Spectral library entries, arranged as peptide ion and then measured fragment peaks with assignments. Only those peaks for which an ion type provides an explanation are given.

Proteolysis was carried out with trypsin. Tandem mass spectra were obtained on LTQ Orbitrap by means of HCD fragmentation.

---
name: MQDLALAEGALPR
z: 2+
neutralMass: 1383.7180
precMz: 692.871
productMz: [175.120, 260.108, 272.169, 375.133, 513.317, 642.362, 713.395, 826.473, 897.509, 1010.603, 1125.638]
abundance: [30, 62, 28, 60, 38, 22, 100, 93, 76, 20, 93]
ann: ["y1", "b2", "y2", "b3", "y5", "y6", "y7", "y8", "y9", "y10", "y11"]
Match probability: 0.99

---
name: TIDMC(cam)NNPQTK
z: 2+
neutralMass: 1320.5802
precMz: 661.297
productMz: [129.102, 147.113, 187.144, 197.128, 215.138, 248.160, 327.168, 330.167, 473.270, 587.312, 701.357, 861.391, 992.431, 1107.455]
abundance: [13, 6, 100, 28, 29, 5, 5, 12, 20, 5, 7, 16, 7, 30]
ann: ["y1-H2O", "y1", "a2", "b2-H2O", "b2", "y2", "internal PQT", "b3", "y4", "y5", "y6", "y7", "y8", "y9"]
Match probability: 0.99

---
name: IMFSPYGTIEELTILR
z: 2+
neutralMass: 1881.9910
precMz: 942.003
productMz: [120.081, 136.076, 175.119, 207.115, 217.137, 235.109, 245.132, 318.146, 392.199, 479.231, 615.417, 702.896, 703.391, 873.504, 986.596, 1087.620, 1144.668, 1307.743, 1308.739, 1404.775, 1405.772, 1491.810, 1638.862, 1639.873]
abundance: [45, 24, 11, 9, 50, 11, 55, 8, 11, 10, 9, 20, 24, 24, 26, 13, 46, 19, 19, 92, 100, 25, 14, 16]
ann: ["immonium F", "immonium Y", "y1", "internal FS-CO", "a2", "internal FS", "b2", "internal PYG", "b3", "b4", "y5", "y12^2", "y12^2 13C", "y7", "y8", "y9", "y10", "y11", "y11 13C", "y12", "y12 13C", "y13", "y14", "y14 13C"]
Match probability: 0.99

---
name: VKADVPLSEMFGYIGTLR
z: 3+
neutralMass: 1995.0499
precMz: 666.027
productMz: [120.081, 136.076, 175.119, 211.144, 446.271, 513.299, 559.354, 722.414, 723.434, 779.445, 926.508, 939.517, 1057.553, 1070.567, 1274.636]
abundance: [100, 50, 20, 9, 55, 10, 39, 20, 11, 66, 46, 24, 14, 9, 8]
ann: ["immonium F", "immonium Y", "y1", "b2-NH3", "y4", "b5", "y5", "y6", "b7", "y7", "y8", "b9", "y9", "b10", "b12"]
Match probability: 0.99